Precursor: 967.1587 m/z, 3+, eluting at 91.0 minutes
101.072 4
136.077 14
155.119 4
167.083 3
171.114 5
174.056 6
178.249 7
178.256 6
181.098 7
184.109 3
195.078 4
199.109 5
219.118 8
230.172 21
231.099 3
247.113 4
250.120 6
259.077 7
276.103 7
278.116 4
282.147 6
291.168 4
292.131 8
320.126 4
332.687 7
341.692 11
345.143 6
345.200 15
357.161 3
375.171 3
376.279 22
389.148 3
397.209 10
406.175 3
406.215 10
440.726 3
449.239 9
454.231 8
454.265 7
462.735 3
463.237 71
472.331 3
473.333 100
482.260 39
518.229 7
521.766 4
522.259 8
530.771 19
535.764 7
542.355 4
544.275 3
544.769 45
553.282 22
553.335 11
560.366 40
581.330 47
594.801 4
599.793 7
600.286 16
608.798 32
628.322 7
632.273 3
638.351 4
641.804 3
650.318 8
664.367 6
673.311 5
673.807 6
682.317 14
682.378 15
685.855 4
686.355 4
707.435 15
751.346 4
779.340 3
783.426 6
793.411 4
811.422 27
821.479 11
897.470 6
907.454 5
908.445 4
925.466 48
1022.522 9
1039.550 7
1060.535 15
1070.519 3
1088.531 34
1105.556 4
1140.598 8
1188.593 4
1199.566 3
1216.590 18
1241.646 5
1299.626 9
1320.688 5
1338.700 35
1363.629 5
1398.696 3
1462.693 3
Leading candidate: [TMT6plex]-DHVTENYQM[Oxidation]VVPTTW[Dioxidation]NFSPK[TMT6plex]
Confidence: highly likely, 90%
Modifications: a TMT 6/10/11-plex tag on the N-terminus, oxidation on M9, dioxidation on W15 and a TMT 6/10/11-plex tag on K20; Molecular formula: C124[13C]8H197N29[15N]2O40S; Calculated monoisotopic mass: 2898.4264 Da; Precursor mass error: +9.6 ppm; Matched intensity: 85%; Bond coverage: 19 of 19; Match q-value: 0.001; Neutral mass: 2898.454 Da
Fragment matches:
473.33  y2
463.24  b6^2
925.47  b6
581.33  b3
544.77  b7^2
560.37  y3
482.26  b2
1338.70  y9
1088.53  b7
608.80  b8^2
811.42  b5
376.28  y1
230.17  intact tag
1216.59  b8
600.29  b8-NH3^2
707.44  y4
682.38  b4
345.20  b1
1060.54  a7
136.08  imm(Y)
682.32  b9^2
553.34  a3
821.48  y5
341.69  b4^2
406.22  b5^2
397.21  b5-H2O^2
1299.63  b9-CH4SO
1022.52  y6-NH3
292.13  int YQ
454.23  b6-H2O^2
1140.60  y7
219.12  int M[Oxidation]V-CO
518.23  int PTTW[Dioxidation]
454.27  a2
276.10  int QM[Oxidation]
1039.55  y6
535.76  b7-H2O^2
181.10  int PT-H2O
599.79  b8-H2O^2
332.69  b4-H2O^2
783.43  a5
250.12  int NY-CO
897.47  y13-H2O^2
345.14  int TEN
664.37  b4-H2O
673.81  b9-NH3^2
673.31  b9-H2O^2
1320.69  y9-H2O
1363.63  b9
171.11  int PT-CO
199.11  int PT
907.45  b6-H2O
1241.65  y8
247.11  int M[Oxidation]V
101.07  imm(Q)
793.41  b5-H2O
278.12  int NY
542.36  y3-H2O
320.13  int TW[Dioxidation]
1188.59  a8
291.17  b3^2
908.45  b6-NH3
231.10  int TE
1398.70  b10-CH4SO
1462.69  b10
632.27  int PTTW[Dioxidation]N
1199.57  b8-NH3
779.34  int PTTW[Dioxidation]NF
406.18  int NYQ
1070.52  b7-H2O
375.17  int QM[Oxidation]V

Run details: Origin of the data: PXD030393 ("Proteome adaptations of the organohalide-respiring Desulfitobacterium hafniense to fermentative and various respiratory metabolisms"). The sample comes from Desulfitobacterium hafniense DCB-2. Experimental condition: strain: DCB-2; material: cells; extract: OFF-Gel peptide fraction; fraction: 05. Digestion of the proteins employed trypsin. Run on Orbitrap Fusion Lumos, fragmented with HCD.